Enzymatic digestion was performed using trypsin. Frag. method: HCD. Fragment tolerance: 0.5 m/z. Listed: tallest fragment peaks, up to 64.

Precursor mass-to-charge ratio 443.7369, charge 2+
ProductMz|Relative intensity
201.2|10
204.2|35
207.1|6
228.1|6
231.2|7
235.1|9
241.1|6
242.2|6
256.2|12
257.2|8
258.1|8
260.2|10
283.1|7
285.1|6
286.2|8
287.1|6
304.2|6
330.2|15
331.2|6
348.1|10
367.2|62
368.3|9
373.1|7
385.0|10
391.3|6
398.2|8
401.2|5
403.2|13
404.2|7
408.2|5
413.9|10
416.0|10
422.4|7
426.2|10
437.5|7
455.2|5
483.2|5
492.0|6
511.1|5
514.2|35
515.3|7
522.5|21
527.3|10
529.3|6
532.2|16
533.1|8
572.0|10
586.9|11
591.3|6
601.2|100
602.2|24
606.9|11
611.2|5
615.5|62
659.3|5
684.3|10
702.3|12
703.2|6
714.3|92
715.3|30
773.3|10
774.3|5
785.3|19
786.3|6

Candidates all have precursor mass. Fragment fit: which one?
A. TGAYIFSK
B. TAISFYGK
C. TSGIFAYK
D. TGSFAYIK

Answer B: TAISFYGK.

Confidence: high, 99%
Marked peaks: y2 (204.2) | a3 (258.1) | b3 (286.2) | y3 (367.2) | y3 M+1 (368.3) | b4 (373.1) | y4 (514.2) | y4 M+1 (515.3) | y5 (601.2) | y5 M+1 (602.2) | y6 (714.3) | y6 M+1 (715.3) | y7 (785.3) | y7 M+1 (786.3)